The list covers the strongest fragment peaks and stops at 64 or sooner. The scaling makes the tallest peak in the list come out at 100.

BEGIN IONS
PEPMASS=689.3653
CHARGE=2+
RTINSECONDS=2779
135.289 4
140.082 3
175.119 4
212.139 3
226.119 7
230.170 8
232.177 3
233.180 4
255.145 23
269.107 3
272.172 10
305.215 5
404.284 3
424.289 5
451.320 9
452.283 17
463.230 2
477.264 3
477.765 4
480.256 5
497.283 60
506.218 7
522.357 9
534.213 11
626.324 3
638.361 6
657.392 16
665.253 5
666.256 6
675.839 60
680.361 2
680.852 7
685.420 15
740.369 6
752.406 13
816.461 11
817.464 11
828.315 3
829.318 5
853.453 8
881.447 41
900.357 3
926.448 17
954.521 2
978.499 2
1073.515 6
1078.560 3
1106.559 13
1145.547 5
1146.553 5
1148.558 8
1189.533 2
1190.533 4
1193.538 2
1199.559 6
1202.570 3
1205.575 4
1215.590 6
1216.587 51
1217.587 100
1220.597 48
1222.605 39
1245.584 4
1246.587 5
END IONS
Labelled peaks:
ion	m/z
y1 +R	175.119
y2 +P	272.172
y4 +PQ	497.283
y5 +E	626.324
y6 +N	740.369
y7 +W	926.448
b1 +(+304.21)-F	452.283
b2 +W	638.361
b3 +N	752.406
b4 +E	881.447
b5 +P	978.499
b6 +Q	1106.559
y2-NH3	255.145
y4-NH3	480.256
a1	424.289
a4	853.453
a6	1078.560
p-H2O(2+)	680.361
p-NH3(2+)	680.852
cleaved tag	305.215
Ranking: {"(+304.21)-FWNEPQPR": "99%"}
Elemental formula: C58[13C]7H93N15[15N]2O16 | Monoisotopic mass: 1376.7162 Da | Matched intensity: 32% | Backbone bonds with an ion: 7 of 7 | Taxon: Mus musculus | Termini: one end was not made by the enzyme | Residues the ladder does not order: none

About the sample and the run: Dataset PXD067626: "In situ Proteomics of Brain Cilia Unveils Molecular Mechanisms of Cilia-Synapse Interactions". The sample derives from Mus musculus. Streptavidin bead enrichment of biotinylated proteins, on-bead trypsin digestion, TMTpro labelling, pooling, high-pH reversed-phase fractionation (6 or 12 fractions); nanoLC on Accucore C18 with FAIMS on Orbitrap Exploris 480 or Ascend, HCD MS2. Conditions of this sample: extract: streptavidin-enriched biotinylated proteins; fraction: fraction 8. Cleaved with trypsin. The fragments were produced by HCD.